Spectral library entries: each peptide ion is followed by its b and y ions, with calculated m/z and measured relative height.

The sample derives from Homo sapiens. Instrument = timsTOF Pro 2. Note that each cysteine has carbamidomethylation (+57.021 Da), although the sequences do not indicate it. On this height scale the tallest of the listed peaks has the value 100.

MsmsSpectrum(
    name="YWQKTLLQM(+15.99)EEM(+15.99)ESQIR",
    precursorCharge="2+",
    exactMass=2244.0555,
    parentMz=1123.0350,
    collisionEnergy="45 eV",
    masses=[606.303, 707.351, 779.372, 1037.457, 1061.578, 1538.719],
    heights=[25, 30, 49, 34, 100, 44],
    label=["b4+", "b5+", "y6+", "y8+", "b8+", "y12+"]
)

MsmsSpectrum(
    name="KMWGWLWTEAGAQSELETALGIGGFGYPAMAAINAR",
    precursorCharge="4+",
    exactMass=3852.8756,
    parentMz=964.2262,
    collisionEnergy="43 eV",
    masses=[345.165, 360.199, 446.222, 457.747, 473.283, 539.279, 544.320, 545.271, 615.357, 645.310, 673.821, 689.323, 746.398, 773.369, 802.407, 817.435, 839.940, 881.406, 914.488, 988.486, 1002.470, 1077.551, 1088.512, 1089.534, 1134.572, 1145.054, 1173.565, 1218.576, 1254.631, 1281.641, 1287.128, 1289.614, 1318.661, 1346.635, 1417.672, 1470.705, 1678.873],
    heights=[15, 14, 5, 44, 17, 28, 28, 31, 27, 14, 17, 22, 26, 15, 20, 22, 32, 5, 100, 5, 27, 5, 31, 19, 23, 25, 27, 5, 15, 7, 30, 8, 21, 19, 15, 21, 7],
    label=["b5++", "y3+", "b3+", "y9++", "y4+", "y10++", "y5+", "b8++", "y6+", "b10++", "b11++", "b5+", "y7+", "b13++", "b6+", "y8+", "y17++", "b15++", "y9+", "b7+", "b17++", "y10+", "b19++", "b8+", "y11+", "b20++", "b21++", "b9+", "y25++", "y12+", "b24++", "b10+", "y27++", "b11+", "b12+", "b27++", "y17+"]
)

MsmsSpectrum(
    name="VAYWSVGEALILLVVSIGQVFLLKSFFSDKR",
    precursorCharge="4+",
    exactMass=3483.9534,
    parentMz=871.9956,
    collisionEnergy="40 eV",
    masses=[303.214, 334.176, 520.255, 607.287, 652.341, 694.390, 706.356, 743.924, 763.377, 799.410, 836.464, 886.442, 892.420, 893.007, 936.523, 963.457, 986.057, 1014.537, 1035.591, 1076.541, 1092.133, 1127.621, 1148.675, 1189.625, 1205.217, 1240.705, 1261.759, 1297.278, 1302.709, 1387.773, 1390.310, 1415.793],
    heights=[26, 19, 46, 9, 9, 33, 45, 9, 11, 53, 60, 28, 11, 88, 100, 39, 86, 21, 37, 10, 54, 9, 21, 29, 25, 9, 40, 65, 10, 11, 36, 21],
    label=["y2+", "b3+", "b4+", "b5+", "y5+", "y11++", "b6+", "y12++", "b7+", "y6+", "y14++", "y7+", "b8+", "y15++", "y16++", "b9+", "y17++", "y8+", "y18++", "b10+", "y19++", "y9+", "y20++", "b11+", "y21++", "y10+", "y22++", "y23++", "b12+", "y11+", "y25++", "b13+"]
)

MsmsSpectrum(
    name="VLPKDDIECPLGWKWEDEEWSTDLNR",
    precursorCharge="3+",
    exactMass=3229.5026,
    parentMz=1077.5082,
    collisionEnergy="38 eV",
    masses=[310.213, 891.432, 910.488, 1149.517, 1282.082, 1393.587, 1509.682],
    heights=[56, 36, 37, 100, 76, 53, 75],
    label=["b3+", "y7+", "b8+", "y9+", "y20++", "y11+", "y24++"]
)

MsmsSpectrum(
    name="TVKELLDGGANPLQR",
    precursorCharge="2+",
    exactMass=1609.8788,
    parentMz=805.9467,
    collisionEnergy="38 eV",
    masses=[303.178, 458.261, 513.314, 571.345, 627.357, 684.429, 698.394, 755.416, 799.456, 812.437, 913.499, 927.464, 984.536, 1040.548, 1098.579, 1153.632, 1195.632, 1282.675, 1308.716, 1410.770, 1436.774],
    heights=[15, 100, 21, 27, 33, 20, 15, 7, 12, 71, 23, 33, 27, 12, 23, 28, 12, 13, 6, 23, 31],
    label=["y2+", "b4+", "y4+", "b5+", "y5+", "b6+", "y6+", "y7+", "b7+", "y8+", "b9+", "y9+", "b10+", "y10+", "b11+", "y11+", "b12+", "y12+", "b13+", "y13+", "b14+"]
)

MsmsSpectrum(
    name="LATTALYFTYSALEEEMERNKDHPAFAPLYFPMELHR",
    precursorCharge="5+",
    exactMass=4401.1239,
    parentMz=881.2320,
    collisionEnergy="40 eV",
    masses=[387.224, 391.703, 425.262, 458.261, 465.237, 554.305, 571.345, 603.310, 651.837, 685.345, 687.355, 782.398, 881.477, 929.466, 1092.530, 1145.588, 1232.620, 1289.113, 1302.666, 1303.657],
    heights=[28, 55, 32, 29, 15, 35, 54, 73, 56, 30, 13, 16, 100, 15, 13, 50, 29, 12, 24, 54],
    label=["b4+", "y6++", "y3+", "b5+", "y7++", "y4+", "b6+", "y9++", "y10++", "y5+", "y11++", "y6+", "b8+", "y7+", "y8+", "b10+", "b11+", "b22++", "y10+", "b12+"]
)

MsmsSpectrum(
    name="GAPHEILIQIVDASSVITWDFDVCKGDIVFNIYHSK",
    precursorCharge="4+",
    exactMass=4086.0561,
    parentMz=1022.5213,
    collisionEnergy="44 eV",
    masses=[371.204, 416.240, 454.735, 480.269, 534.267, 536.811, 586.345, 605.304, 643.859, 647.351, 679.377, 718.388, 815.944, 831.472, 840.432, 908.462, 959.531, 971.480, 1072.615, 1120.615, 1122.033, 1171.683, 1172.557, 1204.610, 1229.099, 1278.633, 1286.710, 1322.149, 1365.665, 1401.184, 1458.697],
    heights=[75, 32, 66, 50, 41, 37, 28, 53, 100, 11, 43, 45, 43, 22, 32, 21, 26, 27, 11, 25, 53, 42, 42, 45, 27, 11, 50, 33, 59, 10, 43],
    label=["y3+", "b8++", "y7++", "b9++", "y4+", "b10++", "b11++", "b6+", "b12++", "y5+", "b13++", "b7+", "b16++", "b8+", "y14++", "y7+", "b9+", "y16++", "b10+", "y9+", "y18++", "b11+", "y19++", "b22++", "y20++", "y21++", "b12+", "y22++", "y23++", "y24++", "y25++"]
)

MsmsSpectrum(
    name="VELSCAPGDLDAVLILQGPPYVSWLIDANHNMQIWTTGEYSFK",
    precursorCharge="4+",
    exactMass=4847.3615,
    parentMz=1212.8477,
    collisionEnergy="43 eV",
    masses=[342.202, 429.234, 589.265, 660.302, 814.376, 929.403, 1157.514, 1228.551, 1231.599, 1327.620, 1440.704, 1450.689, 1499.216, 1527.726, 1553.788, 1591.756, 1648.298],
    heights=[56, 100, 62, 37, 49, 12, 30, 30, 12, 36, 27, 49, 15, 51, 12, 42, 12],
    label=["b3+", "b4+", "b5+", "b6+", "b8+", "b9+", "b11+", "b12+", "y10+", "b13+", "b14+", "y24++", "y25++", "y26++", "b15+", "y27++", "y28++"]
)